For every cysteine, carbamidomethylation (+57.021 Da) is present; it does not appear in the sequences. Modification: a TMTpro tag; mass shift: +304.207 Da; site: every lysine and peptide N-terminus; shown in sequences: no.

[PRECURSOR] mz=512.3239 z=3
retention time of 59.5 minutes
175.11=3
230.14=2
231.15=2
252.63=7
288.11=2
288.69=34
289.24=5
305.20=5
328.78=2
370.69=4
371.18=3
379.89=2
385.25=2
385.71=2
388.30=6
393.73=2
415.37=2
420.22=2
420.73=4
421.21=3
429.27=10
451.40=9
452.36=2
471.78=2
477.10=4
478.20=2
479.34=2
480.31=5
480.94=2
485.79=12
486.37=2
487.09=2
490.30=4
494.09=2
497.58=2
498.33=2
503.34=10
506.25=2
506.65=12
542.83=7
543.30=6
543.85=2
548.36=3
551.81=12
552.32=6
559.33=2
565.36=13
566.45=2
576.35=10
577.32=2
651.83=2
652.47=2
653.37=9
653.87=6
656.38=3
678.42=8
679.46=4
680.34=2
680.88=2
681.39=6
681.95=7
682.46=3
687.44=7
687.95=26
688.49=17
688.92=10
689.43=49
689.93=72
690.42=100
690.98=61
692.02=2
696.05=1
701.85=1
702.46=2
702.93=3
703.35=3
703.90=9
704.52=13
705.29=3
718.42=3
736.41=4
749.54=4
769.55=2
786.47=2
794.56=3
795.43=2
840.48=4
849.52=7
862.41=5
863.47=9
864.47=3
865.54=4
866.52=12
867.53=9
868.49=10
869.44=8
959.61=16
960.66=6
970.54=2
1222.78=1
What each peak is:
451.40 → y1+
565.36 → y2+
678.42 → y3+
749.54 → y4+
959.61 → y6+
480.31 → y6++
576.35 → b2+
288.69 → b2++
786.47 → b4+
393.73 → b4++
429.27 → b5++
485.79 → b6++
542.83 → b7++
559.33 → b2-NH3+
656.38 → b3-NH3+
840.48 → b5-NH3+
506.65 → precursor-H2O+++
452.36 → y1+ iso1
566.45 → y2+ iso1
577.32 → b2+ iso1
679.46 → y3+ iso1
960.66 → y6+ iso1
Ranked matches:
  RDPLALNK [high]
Molecular formula: C56[13C]14H121N15[15N]4O18
Calculated monoisotopic mass: 1533.9488 Da
Explained intensity: 21%
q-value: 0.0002
Species: Streptomyces formicae
Stretches of unproven order: R1-D2, P3-L4

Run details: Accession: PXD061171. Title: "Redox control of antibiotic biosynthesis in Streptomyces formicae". The sample originates from Streptomyces formicae. Sample details: material: whole-cell biomass; medium: SFM agar; time: 5 days growth. Proteolysis was carried out with trypsin. Data were collected with CID fragmentation on Orbitrap Eclipse. MS2 resolution: low (0.5 m/z tolerance).